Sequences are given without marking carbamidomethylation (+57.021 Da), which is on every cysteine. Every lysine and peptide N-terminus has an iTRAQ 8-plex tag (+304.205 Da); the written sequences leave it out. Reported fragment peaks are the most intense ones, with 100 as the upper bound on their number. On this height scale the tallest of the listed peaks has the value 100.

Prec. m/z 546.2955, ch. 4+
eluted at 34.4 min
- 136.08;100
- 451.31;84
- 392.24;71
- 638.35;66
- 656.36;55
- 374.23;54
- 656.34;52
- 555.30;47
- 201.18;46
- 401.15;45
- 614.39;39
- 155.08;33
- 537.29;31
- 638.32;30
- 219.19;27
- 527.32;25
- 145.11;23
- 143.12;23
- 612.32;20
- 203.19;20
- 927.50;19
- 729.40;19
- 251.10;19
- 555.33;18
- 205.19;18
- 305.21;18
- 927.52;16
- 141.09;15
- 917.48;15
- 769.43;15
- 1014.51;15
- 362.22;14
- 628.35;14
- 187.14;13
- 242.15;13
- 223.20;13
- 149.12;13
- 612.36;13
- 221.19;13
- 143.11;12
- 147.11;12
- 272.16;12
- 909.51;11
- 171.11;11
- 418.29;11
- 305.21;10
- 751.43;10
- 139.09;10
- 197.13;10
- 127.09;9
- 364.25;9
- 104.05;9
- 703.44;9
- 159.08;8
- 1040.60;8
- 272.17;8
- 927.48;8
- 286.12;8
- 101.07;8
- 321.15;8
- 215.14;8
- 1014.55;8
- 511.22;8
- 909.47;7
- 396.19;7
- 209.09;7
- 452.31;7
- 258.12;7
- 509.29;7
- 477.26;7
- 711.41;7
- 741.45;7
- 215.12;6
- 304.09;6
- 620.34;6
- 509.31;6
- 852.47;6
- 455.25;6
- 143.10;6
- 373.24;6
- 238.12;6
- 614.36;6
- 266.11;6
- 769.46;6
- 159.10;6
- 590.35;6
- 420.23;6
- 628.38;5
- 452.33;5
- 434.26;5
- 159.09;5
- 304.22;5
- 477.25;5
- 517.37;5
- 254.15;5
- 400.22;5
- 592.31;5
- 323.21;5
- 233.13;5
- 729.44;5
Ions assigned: 451.31 (y1); 614.39 (y2); 729.40 (y3); 917.48 (y5); 1014.51 (y6); 392.24 (b1); 555.30 (b2); 656.36 (b3); 769.43 (b4); 927.50 (b6); 1040.60 (b7); 711.41 (y3-H2O); 537.29 (b2-H2O); 638.35 (b3-H2O); 751.43 (b4-H2O); 852.47 (b5-H2O); 909.51 (b6-H2O); 364.25 (a1); 527.32 (a2); 628.35 (a3); 741.45 (a4); 143.12 (int GL-CO); 155.08 (int PG); 159.08 (int TG); 171.11 (int GL); 242.15 (int LQ); 254.15 (int ITG-H2O); 272.16 (int ITG); 304.09 (int GMD); 101.07 (imm(Q)); 104.05 (imm(M)); 136.08 (imm(Y)); 305.21 (cleaved tag)
Best hit: SYTITGLQPGMDYK
Estimated probability: 0.99
Molecular formula: C84[13C]14H156N22[15N]2O29S
Theoretical neutral mass: 2181.1601 Da
Precursor mass error: -3.3 ppm
Intensity explained: 50%
Cleavages seen: 11 of 13
Source protein: Fibronectin (FN1, A0ABI7ZUC0)
Position in protein: 1958-1971
Protein's organism: Felis catus
Precursor neutral mass: 2181.153 Da

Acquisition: The sample under study is from Felis catus. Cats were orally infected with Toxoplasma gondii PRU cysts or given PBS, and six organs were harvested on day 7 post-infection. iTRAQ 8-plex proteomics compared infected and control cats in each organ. Experimental condition: time: 7 days post-infection. Digested with trypsin. Run on TripleTOF 5600.